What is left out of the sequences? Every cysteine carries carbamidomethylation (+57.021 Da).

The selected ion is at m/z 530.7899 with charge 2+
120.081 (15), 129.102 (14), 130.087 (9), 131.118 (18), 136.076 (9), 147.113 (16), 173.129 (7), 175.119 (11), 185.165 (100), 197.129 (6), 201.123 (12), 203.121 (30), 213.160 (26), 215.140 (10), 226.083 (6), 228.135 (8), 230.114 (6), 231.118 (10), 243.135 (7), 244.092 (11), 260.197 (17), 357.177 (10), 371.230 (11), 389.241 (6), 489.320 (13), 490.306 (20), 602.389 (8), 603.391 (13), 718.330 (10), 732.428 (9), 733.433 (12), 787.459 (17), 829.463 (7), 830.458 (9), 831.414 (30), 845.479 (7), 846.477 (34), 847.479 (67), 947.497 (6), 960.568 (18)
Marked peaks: y_1 +K 147.113; y_2 +L 260.197; y_3 +E 389.241; y_7 787.459; y_8 +C 947.497; y_1-H2O 129.102; y_1-NH3 130.087; y_3-H2O 371.230
Plausible peptides:
#1 LCGEIVELK | probable
Modified residues: only the fixed ones | Elemental formula: C46H81N11O15S | Precursor error: +1.7 ppm | Share of listed intensity explained: 15% | Bond coverage: 5 of 8 | Taxon: Homo sapiens | Observed mass: 1059.565 Da

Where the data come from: The sample under study is from Homo sapiens. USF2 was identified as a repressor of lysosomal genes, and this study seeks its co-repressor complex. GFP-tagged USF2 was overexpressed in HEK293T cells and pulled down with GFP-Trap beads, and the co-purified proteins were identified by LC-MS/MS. Sample conditions: strain: HEK293T; material: cells; genotype: overexpression of GFP-USF2; treatment: GFP-Trap pull-down (bait GFP-USF2); extract: GFP-Trap eluate. Cleaved with trypsin. Note that the data were acquired on Orbitrap Exploris 240 with HCD fragmentation.